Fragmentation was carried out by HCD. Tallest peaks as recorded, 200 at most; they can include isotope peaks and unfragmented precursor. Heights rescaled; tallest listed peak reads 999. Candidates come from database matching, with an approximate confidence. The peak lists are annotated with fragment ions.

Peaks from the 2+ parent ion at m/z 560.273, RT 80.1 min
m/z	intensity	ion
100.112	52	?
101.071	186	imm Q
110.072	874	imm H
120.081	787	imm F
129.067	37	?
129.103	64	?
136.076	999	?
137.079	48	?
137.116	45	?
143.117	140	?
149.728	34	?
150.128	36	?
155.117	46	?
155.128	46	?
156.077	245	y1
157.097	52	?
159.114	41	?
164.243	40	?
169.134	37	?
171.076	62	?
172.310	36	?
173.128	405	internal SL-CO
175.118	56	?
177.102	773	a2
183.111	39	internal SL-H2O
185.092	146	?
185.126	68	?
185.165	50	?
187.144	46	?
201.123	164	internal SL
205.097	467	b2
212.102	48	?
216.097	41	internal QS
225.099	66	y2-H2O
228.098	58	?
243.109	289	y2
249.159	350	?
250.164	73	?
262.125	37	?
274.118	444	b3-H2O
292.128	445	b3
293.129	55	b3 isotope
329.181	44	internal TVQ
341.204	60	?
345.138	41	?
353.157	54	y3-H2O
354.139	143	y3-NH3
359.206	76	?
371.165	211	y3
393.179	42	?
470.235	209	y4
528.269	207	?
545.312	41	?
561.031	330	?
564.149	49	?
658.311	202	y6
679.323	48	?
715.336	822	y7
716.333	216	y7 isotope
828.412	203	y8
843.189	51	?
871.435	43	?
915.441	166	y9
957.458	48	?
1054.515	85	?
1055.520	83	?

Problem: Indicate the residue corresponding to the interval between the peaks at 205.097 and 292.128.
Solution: The spacing of 87.031 matches serine (S), whose residue mass is 87.032.

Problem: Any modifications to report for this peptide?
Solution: The answer is no.

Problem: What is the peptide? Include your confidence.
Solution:
1. GFSLGSTVQSH (confidence 99%)

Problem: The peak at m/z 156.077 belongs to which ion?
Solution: The annotation at m/z 156.077 is y1, which stands for the last residue (H), charge 1+.

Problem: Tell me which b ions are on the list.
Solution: b2 and b3.

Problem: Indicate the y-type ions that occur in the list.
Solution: y1, y2, y3, y4, y6, y7, y8 and y9.

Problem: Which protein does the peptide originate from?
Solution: Guanylate-binding protein 1 (GBP1, P32455), residues 64 to 74.